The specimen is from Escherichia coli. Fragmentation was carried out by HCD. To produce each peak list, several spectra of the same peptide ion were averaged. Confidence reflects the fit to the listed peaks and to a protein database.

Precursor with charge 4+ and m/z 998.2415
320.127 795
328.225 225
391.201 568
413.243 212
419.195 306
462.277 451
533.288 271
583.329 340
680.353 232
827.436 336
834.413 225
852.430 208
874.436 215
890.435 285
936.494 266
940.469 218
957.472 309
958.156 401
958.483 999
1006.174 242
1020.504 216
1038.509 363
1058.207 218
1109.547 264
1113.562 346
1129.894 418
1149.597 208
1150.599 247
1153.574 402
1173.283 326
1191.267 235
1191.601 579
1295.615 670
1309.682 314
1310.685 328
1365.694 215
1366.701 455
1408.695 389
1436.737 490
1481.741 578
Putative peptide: FDGVLASELADPQLYKTFTDAAEVIGEAWESREFGK 0.90
Modifications: none; Theoretical neutral mass: 3988.9371 Da; Stretches of unproven order: F1-G3, S7-D11, P12-V24, G26-E27, E30-K36
Fragment ions: {"y7": 852.430, "y8": 1038.509, "y9": 1109.547, "y11": 1295.615, "y12": 1408.695, "y25^2": 1436.737, "y25^3": 958.156, "y30^3": 1129.894, "y31^3": 1153.574, "y32^3": 1191.267, "b3": 320.127, "b4": 419.195, "y7-H2O": 834.413, "y8-H2O": 1020.504, "a4": 391.201, "AEVI internal": 413.243, "y25^3 M+1": 958.483, "y32^3 M+1": 1191.601}